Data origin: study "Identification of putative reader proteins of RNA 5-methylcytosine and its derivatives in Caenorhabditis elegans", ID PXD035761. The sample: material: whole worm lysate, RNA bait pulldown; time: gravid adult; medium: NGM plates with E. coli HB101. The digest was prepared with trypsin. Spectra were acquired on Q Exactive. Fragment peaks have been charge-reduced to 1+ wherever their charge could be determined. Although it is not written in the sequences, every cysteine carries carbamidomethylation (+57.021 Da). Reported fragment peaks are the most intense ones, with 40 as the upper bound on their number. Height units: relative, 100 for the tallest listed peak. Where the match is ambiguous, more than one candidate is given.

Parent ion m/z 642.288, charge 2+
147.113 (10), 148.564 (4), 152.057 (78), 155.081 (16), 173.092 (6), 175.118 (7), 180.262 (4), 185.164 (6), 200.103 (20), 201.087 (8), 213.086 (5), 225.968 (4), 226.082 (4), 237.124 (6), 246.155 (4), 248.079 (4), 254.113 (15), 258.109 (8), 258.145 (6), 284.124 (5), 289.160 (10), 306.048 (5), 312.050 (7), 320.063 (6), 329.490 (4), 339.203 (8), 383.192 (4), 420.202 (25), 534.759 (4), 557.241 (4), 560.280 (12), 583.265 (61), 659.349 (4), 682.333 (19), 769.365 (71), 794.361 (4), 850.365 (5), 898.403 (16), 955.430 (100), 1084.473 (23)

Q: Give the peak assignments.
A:
  175.118 y1
  289.160 y2
  420.202 y3
  583.265 y4
  682.333 y5
  769.365 y6
  898.403 y7
  955.430 y8
  1084.473 y9
  200.103 b3
  173.092 internal AE-CO
  201.087 internal AE
  258.109 internal GAE

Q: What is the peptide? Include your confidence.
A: AGAEGESVYMNR
Match confidence: 99%
Next best: -

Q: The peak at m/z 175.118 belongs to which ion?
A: Identity of m/z 175.118: y1 - the last residue (R), charge 1+.

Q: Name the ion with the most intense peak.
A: That peak, m/z 955.430, is y8: the last 8 residues (GESVYMNR), charge 1+.